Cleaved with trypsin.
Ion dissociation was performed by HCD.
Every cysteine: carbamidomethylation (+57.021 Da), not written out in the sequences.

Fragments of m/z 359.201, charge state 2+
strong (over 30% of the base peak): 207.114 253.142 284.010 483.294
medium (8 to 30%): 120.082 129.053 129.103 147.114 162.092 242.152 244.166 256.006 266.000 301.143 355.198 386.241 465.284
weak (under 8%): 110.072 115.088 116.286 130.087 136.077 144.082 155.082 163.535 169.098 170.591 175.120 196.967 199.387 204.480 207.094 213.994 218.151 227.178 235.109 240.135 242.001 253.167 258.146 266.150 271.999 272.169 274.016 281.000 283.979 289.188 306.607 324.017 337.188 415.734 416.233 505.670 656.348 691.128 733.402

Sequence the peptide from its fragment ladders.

Precursor m/z 359.201 at 2+ works out to 716.387 Da neutral mass.

y series, read from the C-terminus, beginning at water plus a proton (19.018):
y1 147.114: +128.096 = K
y2 218.151: +71.037 = A
y3 289.188: +71.037 = A
y4 386.241: +97.053 = P
y5 483.294: +97.053 = P
Gap between the last y ion and the whole peptide (MH+): 234.10 = a mass that would fit A + Y, or F + S, or H + P

Result: {234.10}PPAAK, incomplete where a mass is shown.

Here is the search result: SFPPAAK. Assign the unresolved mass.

- SF: calculated 234.100, observed 234.10
Calculated mass 716.386 Da; observed 716.387 Da.

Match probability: 99%
What each peak is: 147.11 y1 +K, 218.15 y2 +A, 289.19 y3 +A, 386.24 y4 +P, 483.29 y5 +P, 242.15 y5++, 235.11 b2 +SF, 129.10 y1-H2O, 130.09 y1-NH3, 207.11 a2, 169.10 internal-PA, 240.14 internal-PAA, 266.15 internal-PPA, 337.19 internal-PPAA, 120.08 Imm-F